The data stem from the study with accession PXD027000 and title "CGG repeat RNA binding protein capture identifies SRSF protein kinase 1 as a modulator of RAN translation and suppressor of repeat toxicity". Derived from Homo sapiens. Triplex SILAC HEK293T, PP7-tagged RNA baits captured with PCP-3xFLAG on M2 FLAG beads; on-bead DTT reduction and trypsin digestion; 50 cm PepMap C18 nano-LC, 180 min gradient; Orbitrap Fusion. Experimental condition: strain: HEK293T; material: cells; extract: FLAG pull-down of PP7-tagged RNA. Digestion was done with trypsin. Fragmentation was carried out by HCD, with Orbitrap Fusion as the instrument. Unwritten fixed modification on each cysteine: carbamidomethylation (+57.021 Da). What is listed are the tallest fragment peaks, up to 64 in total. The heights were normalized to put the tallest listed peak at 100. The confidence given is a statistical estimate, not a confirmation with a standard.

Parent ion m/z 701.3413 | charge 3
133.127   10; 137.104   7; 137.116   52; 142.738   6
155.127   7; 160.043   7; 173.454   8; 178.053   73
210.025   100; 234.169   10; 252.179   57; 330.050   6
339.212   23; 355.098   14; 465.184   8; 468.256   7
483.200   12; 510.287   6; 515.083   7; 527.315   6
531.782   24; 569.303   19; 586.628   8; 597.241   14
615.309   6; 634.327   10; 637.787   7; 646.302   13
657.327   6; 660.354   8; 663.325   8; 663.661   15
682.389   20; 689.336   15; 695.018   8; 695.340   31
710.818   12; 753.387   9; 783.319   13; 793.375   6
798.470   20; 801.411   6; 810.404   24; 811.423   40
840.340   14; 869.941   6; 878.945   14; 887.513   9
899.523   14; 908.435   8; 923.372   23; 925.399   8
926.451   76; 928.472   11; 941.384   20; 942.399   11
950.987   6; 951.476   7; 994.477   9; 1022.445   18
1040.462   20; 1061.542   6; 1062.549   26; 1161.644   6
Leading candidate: GGSGSHNWGTVK(+8)DELTESPK(+8)
Est. probability: 99%
Close rivals: n/a
PTMs: a heavy SILAC label on K12 and a heavy SILAC label on K20
Theoretical neutral mass: 2101.0047 Da
Matched intensity: 63%
Bond coverage: 17 of 19
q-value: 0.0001
Protein match: SERPINE1 mRNA-binding protein 1 (SERBP1, Q8NC51)
Position in protein: 217-236
Organism: Homo sapiens
Neutral mass: 2101.002 Da
Fragment annotation:
137.116 → y1-18
155.127 → y1
234.169 → y2-18
252.179 → y2
339.212 → y3
465.184 → b6-18
468.256 → y4
483.200 → b6
531.782 → y9^2
569.303 → y5
597.241 → b7
637.787 → b13-17^2
646.302 → b13^2
660.354 → y12^2
663.325 → y18^3
663.661 → y18^3+i
682.389 → y6
695.340 → precursor-18^3
710.818 → b14^2
753.387 → y13^2
783.319 → b8
801.411 → y14-18^2
810.404 → y14^2
811.423 → y7
840.340 → b9
869.941 → y15-18^2
878.945 → y15^2
908.435 → y8-18
923.372 → b10-18
926.451 → y8
941.384 → b10
950.987 → y17^2
994.477 → y18^2
1022.445 → b11-18
1040.462 → b11
1062.549 → y9
1161.644 → y10